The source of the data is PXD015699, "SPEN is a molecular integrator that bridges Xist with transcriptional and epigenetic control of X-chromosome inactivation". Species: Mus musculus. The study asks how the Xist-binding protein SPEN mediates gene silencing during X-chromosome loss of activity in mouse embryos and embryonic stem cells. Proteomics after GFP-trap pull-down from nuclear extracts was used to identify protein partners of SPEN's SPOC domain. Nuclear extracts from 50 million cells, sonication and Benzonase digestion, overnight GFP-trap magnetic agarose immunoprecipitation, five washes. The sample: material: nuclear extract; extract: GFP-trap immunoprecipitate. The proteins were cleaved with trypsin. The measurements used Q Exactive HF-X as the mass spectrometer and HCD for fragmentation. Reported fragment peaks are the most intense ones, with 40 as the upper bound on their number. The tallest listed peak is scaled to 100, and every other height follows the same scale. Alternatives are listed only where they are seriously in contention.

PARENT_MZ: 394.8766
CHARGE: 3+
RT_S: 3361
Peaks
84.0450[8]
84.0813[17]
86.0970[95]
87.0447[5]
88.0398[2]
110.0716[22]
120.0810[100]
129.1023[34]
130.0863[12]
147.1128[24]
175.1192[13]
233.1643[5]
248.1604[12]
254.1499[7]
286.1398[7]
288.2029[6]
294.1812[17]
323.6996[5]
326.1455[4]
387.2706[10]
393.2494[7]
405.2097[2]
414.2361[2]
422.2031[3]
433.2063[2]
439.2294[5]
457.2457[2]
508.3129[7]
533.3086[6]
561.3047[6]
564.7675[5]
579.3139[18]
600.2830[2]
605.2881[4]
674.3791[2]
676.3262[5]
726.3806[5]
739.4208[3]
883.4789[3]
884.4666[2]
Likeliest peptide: IGQGTFGEVFK - 99%
Mods: none; Precursor mass error: -0.1 ppm; Cleavages seen: 5 of 10; Taxon: Mus musculus; Measured neutral mass: 1181.608 Da
Ion assignments: {"immonium F": 120.0810, "immonium L/I": 86.0970, "y1-18": 129.1023, "y1": 147.1128, "y5": 579.3139, "y2": 294.1812, "immonium K-17": 84.0813, "y1-17": 130.0863, "immonium E-18": 84.0450, "int(GEV)": 286.1398, "y3": 393.2494, "y5-18": 561.3047, "b5-18": 439.2294, "y6": 726.3806, "b5": 457.2457, "int(FGEV)": 433.2063, "y7-18^2+": 405.2097}